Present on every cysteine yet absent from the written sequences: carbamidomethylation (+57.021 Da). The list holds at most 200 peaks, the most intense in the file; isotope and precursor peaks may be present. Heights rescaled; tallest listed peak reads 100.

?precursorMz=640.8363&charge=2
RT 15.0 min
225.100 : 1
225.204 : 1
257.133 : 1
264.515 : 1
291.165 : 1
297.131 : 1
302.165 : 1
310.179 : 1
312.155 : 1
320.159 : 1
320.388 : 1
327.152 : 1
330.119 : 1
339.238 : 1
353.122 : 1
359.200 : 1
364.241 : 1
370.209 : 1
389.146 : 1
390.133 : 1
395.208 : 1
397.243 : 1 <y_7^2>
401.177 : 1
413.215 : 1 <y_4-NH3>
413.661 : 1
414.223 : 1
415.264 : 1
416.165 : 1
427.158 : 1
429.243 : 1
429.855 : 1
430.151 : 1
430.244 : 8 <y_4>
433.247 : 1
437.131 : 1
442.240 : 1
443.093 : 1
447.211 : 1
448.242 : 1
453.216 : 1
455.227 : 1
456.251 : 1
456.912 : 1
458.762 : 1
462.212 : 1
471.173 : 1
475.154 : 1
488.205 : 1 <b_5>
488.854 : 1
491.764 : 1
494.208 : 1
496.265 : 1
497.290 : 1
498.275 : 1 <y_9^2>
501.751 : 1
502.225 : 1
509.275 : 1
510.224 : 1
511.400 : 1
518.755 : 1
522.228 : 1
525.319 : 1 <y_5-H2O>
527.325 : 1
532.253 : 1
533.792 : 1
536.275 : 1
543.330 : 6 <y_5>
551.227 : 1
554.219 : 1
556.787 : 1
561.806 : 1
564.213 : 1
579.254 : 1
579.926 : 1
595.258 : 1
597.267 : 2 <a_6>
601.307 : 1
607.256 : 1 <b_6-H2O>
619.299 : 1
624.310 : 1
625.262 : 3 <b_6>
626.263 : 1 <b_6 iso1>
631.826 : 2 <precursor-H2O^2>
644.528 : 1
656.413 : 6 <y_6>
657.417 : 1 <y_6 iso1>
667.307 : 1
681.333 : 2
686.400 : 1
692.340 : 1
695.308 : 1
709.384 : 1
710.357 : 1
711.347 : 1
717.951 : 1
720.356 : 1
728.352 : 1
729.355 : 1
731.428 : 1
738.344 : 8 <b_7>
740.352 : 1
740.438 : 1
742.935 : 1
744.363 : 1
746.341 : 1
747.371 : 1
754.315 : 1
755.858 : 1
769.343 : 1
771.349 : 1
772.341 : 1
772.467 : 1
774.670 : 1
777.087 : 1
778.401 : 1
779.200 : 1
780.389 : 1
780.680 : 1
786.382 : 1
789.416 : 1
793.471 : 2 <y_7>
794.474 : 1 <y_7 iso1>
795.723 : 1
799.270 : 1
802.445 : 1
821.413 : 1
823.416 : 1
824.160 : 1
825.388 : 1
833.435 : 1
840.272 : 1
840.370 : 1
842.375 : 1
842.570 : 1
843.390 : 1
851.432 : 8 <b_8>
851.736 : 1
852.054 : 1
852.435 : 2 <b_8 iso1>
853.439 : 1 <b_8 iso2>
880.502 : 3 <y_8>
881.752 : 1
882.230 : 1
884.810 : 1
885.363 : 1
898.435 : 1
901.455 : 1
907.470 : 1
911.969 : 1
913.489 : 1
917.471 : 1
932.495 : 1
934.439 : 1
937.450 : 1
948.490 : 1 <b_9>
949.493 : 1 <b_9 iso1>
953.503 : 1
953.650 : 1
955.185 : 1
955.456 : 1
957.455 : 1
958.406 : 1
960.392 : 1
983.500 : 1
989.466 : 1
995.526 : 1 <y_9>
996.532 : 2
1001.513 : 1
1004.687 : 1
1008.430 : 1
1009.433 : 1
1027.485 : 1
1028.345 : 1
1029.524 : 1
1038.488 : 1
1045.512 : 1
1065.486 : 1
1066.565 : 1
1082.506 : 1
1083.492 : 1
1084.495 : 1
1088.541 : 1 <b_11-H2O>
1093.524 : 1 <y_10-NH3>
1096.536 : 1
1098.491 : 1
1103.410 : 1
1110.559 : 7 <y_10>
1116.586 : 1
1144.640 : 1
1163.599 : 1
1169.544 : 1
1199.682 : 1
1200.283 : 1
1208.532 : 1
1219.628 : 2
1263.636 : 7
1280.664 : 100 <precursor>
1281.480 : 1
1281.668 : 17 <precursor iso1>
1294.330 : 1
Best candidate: AVDDSHIIPGTR
Chance of being right: 0.99
Also possible: none in contention
Molecular formula: C54H89N17O19
Monoisotopic mass: 1279.6521 Da
Mass error: +4.7 ppm
Share of listed intensity explained: 79%
Bonds covered: 8 of 11
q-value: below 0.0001
Order taken from the database: A1-V2, G10-R12

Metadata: Species of origin: Phytophthora nicotianae. Sample details: material: zoospore flagella membrane fraction; time: zoospore stage; medium: V8 liquid medium, then 2% water agar for 7 days, zoospores released in water; extract: membrane-enriched (Mem-PER), SDS-PAGE gel band in-gel tryptic digest. Enzyme: trypsin. What were the spectra measured on? timsTOF Pro.